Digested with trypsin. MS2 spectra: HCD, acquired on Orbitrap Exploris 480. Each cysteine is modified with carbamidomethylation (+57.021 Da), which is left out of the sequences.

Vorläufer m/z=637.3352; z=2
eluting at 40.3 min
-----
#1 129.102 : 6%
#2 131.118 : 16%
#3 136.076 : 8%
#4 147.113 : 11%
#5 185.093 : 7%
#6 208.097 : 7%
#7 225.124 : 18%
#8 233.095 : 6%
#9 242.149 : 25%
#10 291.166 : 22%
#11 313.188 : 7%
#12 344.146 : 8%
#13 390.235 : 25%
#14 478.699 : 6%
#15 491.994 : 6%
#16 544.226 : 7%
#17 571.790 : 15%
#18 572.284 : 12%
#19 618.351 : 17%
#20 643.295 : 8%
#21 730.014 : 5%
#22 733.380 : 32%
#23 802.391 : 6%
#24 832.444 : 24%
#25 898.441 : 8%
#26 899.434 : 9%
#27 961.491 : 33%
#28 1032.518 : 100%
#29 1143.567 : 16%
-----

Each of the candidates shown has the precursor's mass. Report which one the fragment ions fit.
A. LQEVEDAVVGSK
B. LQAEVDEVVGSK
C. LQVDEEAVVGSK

LQAEVDEVVGSK, labeled B.

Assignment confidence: firm
Peak annotations:
y1-18: 129.102
y1: 147.113
b2-17: 225.124
b2: 242.149
y3: 291.166
b3: 313.188
internal-EVD: 344.146
y4: 390.235
y11-18^2+: 571.790
y11-17^2+: 572.284
y6: 618.351
y7: 733.380
y8: 832.444
y9: 961.491
y10: 1032.518
y11-17: 1143.567